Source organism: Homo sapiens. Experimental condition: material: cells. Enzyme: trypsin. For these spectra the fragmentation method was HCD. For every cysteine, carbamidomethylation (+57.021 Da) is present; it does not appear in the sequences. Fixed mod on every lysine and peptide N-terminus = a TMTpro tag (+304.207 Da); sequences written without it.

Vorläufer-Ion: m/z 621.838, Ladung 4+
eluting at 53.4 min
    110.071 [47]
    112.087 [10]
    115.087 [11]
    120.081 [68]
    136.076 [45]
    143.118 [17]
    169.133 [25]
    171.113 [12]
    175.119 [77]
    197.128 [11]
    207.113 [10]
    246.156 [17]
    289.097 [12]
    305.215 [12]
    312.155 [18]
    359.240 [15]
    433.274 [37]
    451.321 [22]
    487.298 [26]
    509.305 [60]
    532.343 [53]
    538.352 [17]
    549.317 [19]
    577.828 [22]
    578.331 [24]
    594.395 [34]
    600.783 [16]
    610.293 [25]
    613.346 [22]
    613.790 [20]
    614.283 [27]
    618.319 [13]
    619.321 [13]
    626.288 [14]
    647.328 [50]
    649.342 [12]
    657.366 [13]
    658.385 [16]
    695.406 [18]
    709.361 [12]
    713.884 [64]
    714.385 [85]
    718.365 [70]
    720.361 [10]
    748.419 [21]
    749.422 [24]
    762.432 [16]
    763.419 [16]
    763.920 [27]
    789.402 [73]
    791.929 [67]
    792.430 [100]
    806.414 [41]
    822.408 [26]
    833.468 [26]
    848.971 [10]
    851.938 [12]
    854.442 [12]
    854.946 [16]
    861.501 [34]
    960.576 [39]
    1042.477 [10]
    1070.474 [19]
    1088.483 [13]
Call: AGESVLVHGASGGVGLAACQIAR
Conf.: 0.99
PTMs: only the fixed ones; Formula: C99[13C]7H179N31[15N]2O33S; Calculated mass: 2483.3239 Da; Intensity explained: 54%; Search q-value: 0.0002; Species: Homo sapiens; Observed mass: 2483.323 Da; Residues whose order the peaks leave open: A1-G2, E3-S4, S11-G13
Labelled peaks: b15++ isotope 792.430, b13++ isotope 714.385, y1+ 175.119, y7+ 789.402, y6+ 718.365, b15++ 791.929, b13++ 713.884, y5+ 647.328, Imm-H 110.071, b7+ 960.576, b2+ 433.274, b6+ 861.501, b14++ isotope 763.920, y4+ 487.298, b9++ isotope 578.331, b10++ 613.346, b9++ 577.828, b5+ 748.419, b8++ 549.317, y2+ 246.156, b14++ 763.419, y3+ 359.240, intact tag 305.215, b4+ 649.342, Imm-R-NH3 112.087